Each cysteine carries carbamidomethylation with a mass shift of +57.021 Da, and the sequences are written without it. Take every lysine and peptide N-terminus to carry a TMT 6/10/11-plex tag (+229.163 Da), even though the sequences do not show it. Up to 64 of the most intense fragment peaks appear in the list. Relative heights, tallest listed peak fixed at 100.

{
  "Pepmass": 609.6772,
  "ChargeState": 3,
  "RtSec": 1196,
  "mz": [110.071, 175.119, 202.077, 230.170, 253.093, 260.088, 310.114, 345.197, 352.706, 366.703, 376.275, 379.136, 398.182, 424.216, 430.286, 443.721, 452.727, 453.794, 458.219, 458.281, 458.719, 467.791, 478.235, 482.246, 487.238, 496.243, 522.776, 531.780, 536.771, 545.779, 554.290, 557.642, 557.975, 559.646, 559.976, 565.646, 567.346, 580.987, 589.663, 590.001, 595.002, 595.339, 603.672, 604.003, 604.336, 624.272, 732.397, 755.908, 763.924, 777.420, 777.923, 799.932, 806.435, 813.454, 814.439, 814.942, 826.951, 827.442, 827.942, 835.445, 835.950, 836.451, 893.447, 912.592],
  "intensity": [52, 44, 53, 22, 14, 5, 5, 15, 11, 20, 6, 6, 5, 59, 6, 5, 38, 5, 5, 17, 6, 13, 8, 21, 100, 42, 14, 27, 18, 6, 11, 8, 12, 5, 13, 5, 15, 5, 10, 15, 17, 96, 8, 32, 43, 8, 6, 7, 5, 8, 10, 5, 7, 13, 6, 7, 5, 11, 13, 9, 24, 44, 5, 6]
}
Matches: unassigned

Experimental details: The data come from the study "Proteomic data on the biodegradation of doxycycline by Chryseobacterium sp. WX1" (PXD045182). The material is from Chryseobacterium sp. P567. Conditions of this sample: strain: WX1; material: cells; time: 24 h; medium: doxycycline degradation medium. Digest: trypsin. Precursors were fragmented using HCD; instrument: Orbitrap Exploris 480.